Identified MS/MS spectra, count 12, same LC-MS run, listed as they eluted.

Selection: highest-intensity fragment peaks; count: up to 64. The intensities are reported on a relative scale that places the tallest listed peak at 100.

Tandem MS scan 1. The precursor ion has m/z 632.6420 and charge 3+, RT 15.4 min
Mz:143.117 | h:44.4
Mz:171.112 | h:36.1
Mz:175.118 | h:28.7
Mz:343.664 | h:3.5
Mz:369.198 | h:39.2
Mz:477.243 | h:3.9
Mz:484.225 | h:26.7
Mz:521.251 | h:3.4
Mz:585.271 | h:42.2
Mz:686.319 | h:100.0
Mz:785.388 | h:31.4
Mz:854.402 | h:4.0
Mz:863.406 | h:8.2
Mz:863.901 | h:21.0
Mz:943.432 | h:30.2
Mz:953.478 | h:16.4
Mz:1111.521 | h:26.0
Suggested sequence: AVEEAAKDEPAVTTDGHR [90%]
Fragment matches:
ion	m/z
a2	143.117
b2	171.112
y1	175.118
y6++	343.664
y3	369.198
y9++	477.243
y4	484.225
y5	585.271
y6	686.319
y7	785.388
y16-H2O++	854.402
y16++	863.406
b9	943.432
y9	953.478
b11	1111.521

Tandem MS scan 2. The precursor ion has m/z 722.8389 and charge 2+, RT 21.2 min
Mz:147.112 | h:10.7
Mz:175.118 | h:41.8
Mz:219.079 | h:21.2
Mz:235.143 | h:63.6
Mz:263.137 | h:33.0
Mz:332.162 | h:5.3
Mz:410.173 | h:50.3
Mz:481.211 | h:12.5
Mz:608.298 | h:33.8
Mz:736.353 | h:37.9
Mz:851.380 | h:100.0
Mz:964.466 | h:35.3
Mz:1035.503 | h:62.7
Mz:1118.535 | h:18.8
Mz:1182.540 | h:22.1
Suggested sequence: YVM[+15.9949]ALDQGTTSSR [99%]
Fragment matches:
ion	m/z
y1	175.118
int M[+15.9949]A	219.079
a2	235.143
b2	263.137
int M[+15.9949]AL	332.162
b3	410.173
b4	481.211
y6	608.298
y7	736.353
y8	851.380
y9	964.466
y10	1035.503
y11-CH4SO	1118.535
y11	1182.540

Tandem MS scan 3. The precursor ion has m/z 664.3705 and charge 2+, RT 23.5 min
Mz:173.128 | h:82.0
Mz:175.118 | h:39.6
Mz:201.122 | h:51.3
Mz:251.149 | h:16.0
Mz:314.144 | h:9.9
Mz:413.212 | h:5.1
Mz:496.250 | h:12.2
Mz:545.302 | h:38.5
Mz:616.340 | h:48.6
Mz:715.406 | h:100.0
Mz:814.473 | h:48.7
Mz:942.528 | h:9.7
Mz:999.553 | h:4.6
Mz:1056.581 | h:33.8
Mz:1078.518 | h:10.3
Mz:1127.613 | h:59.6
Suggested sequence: TVAGGGAVVAPTATR [99%]
Fragment matches:
ion	m/z
a2	173.128
y1	175.118
b2	201.122
b7-H2O	496.250
y5	545.302
y6	616.340
y7	715.406
y8	814.473
y10	942.528
y11	999.553
y12	1056.581
y13	1127.613

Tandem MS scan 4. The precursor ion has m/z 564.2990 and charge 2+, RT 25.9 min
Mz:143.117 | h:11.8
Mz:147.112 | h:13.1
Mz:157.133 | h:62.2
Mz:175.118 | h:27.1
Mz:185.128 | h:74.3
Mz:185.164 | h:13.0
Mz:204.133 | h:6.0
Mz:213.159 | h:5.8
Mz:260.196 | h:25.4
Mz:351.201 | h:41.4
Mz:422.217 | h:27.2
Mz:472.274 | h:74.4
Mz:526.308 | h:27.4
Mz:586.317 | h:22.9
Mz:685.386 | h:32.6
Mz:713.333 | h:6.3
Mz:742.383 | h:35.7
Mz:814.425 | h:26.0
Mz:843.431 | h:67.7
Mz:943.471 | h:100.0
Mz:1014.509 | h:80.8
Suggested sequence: IAEEVNPDLK [99%]
Fragment matches:
ion	m/z
y1	147.112
a2	157.133
b2	185.128
y2	260.196
y4	472.274
y5	586.317
y6	685.386
y7	814.425
y8	943.471
y9	1014.509

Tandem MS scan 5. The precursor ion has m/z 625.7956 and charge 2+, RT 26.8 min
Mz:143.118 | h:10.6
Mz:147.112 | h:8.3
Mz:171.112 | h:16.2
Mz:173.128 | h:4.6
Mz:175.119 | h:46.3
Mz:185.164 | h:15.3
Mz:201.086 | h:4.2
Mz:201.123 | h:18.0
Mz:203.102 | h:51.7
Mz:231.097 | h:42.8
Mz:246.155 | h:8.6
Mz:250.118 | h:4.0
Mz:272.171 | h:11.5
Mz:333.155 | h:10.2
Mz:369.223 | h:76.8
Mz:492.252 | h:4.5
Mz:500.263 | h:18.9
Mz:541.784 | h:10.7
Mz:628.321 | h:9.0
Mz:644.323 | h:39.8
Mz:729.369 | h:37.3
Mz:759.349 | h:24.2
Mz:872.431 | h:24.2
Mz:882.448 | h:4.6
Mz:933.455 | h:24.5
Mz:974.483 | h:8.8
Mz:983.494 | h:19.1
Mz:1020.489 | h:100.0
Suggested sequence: TESGFTQMPPR [99%]
Fragment matches:
ion	m/z
y1	175.119
a2	203.102
b2	231.097
y2	272.171
y3	369.223
y4	500.263
y5	628.321
y6	729.369
y8	933.455
y9	1020.489

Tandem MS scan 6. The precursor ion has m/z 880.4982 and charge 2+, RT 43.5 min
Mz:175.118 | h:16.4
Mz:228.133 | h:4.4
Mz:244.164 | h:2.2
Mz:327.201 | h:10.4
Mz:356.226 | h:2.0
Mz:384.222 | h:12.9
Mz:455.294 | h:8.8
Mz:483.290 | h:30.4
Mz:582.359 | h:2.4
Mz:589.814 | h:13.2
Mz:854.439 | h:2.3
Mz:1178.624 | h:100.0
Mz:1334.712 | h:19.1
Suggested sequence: VVAGVGVPQVTAIHDAAR [90%]
Fragment matches:
ion	m/z
y1	175.118
int QV	228.133
b4	327.201
a6	455.294
b6	483.290
b7	582.359
y11++	589.814
y8	854.439
y11	1178.624
y13	1334.712

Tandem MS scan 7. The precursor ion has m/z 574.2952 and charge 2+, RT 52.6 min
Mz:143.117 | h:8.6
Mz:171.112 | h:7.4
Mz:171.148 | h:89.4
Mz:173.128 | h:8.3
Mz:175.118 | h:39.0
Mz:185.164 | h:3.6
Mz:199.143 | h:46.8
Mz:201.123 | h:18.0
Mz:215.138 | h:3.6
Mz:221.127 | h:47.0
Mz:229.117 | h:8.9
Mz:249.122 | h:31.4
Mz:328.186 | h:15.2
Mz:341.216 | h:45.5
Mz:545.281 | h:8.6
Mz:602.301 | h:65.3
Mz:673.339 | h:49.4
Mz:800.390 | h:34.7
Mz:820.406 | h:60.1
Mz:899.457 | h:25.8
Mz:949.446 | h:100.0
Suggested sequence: VVEFAGPWSR [90%]
Fragment matches:
ion	m/z
a2	171.148
y1	175.118
b2	199.143
int VE-CO	201.123
int VE	229.117
b3	328.186
y4	545.281
y5	602.301
y6	673.339
y7	820.406
y8	949.446

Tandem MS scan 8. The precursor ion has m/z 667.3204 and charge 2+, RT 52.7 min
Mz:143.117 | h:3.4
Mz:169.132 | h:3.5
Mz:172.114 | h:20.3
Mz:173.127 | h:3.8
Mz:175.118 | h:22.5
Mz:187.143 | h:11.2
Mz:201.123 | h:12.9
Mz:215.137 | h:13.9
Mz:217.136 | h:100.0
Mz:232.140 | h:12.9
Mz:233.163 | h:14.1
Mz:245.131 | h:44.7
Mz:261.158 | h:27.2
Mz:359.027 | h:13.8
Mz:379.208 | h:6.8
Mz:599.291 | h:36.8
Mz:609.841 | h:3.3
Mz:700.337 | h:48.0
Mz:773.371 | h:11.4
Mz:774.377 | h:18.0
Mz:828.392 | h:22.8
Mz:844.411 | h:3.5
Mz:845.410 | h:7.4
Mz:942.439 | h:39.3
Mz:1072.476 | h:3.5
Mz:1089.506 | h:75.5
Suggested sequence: MIFNQTGYFGR [99%]
Fragment matches:
ion	m/z
y1	175.118
a2	217.136
y2	232.140
int IF-CO	233.163
b2	245.131
int IF	261.158
y3	379.208
y5	599.291
y6	700.337
y7	828.392
y8	942.439
y9-NH3	1072.476
y9	1089.506

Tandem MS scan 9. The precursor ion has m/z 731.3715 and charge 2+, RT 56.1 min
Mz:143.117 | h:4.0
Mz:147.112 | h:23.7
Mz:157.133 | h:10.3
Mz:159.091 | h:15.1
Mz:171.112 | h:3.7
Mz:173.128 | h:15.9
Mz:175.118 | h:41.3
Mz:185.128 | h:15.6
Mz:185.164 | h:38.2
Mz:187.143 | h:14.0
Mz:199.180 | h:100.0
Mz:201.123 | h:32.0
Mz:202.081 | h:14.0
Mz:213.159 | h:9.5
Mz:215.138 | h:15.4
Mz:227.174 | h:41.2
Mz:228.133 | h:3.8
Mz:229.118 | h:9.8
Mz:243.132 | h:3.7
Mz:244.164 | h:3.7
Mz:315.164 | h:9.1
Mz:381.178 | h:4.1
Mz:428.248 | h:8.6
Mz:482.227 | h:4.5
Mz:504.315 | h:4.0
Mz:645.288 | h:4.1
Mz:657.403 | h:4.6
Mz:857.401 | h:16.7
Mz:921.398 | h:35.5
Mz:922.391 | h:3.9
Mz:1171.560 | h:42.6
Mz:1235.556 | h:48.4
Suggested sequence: IISNIFEYTSM[+15.9949]K [99%]
Fragment matches:
ion	m/z
y1	147.112
int IS-CO	173.128
a2	199.180
int IS	201.123
int SN	202.081
b2	227.174
int NI	228.133
int ISN	315.164
y3	381.178
b4	428.248
y4	482.227
y5	645.288
y7-CH4SO	857.401
y7	921.398
y10-CH4SO	1171.560
y10	1235.556

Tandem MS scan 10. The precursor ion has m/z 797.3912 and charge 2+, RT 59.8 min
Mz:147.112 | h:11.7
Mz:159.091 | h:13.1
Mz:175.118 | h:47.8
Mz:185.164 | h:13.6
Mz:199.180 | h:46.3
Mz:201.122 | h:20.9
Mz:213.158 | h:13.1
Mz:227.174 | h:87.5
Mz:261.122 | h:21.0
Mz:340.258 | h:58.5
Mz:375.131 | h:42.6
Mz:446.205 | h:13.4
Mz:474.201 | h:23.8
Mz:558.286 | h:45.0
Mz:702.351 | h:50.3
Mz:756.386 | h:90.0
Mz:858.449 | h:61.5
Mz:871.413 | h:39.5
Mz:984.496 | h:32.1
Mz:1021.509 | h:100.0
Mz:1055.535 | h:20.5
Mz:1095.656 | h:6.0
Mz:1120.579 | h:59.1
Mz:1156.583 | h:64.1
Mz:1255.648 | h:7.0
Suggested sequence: MENVVYGVPEMIGR [90%]
Fragment matches:
ion	m/z
y1	175.118
b3	375.131
a4	446.205
b4	474.201
y6	702.351
y8	858.449
y9	1021.509
y10	1120.579

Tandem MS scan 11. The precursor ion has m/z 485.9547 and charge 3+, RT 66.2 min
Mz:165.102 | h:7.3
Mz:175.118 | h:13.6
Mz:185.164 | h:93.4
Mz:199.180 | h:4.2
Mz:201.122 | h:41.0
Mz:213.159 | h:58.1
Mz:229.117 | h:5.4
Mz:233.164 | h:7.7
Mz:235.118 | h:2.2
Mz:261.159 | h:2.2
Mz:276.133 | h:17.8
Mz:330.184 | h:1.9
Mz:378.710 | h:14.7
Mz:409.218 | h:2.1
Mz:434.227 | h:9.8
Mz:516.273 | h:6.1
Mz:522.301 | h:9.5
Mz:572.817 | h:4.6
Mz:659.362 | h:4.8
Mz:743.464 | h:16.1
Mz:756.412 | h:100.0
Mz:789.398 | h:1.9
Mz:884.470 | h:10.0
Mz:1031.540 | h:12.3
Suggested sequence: VLVLFQPHLFSR [99%]
Fragment matches:
ion	m/z
y1	175.118
a2	185.164
b2	213.159
int LF-CO	233.164
int PH	235.118
int LF	261.159
int FQ	276.133
y5++	330.184
y6++	378.710
y3	409.218
y7-NH3++	434.227
y8++	516.273
y4	522.301
y9++	572.817
y5	659.362
y6	756.412
y7	884.470
y8	1031.540

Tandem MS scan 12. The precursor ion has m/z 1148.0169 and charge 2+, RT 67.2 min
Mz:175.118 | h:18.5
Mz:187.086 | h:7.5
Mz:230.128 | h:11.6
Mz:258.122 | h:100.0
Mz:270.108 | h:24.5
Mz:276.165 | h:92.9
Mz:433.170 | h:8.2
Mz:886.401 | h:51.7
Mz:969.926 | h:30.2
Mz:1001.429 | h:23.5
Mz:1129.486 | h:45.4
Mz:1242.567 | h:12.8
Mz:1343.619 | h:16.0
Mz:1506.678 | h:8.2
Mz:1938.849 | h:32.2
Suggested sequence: AWVPGDYYTLGADGFGFSDTR [99%]
Fragment matches:
ion	m/z
y1	175.118
a2	230.128
b2	258.122
int PGD	270.108
y2	276.165
int PGDY	433.170
y8	886.401
y18++	969.926
y9	1001.429
y11	1129.486
y12	1242.567
y13	1343.619
y14	1506.678
y18	1938.849

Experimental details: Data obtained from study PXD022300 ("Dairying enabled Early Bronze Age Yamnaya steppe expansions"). Recorded for this sample: organism: Homo sapiens; material: dental calculus (ancient). Proteolytic enzyme: trypsin. Which instrument? Q Exactive HF.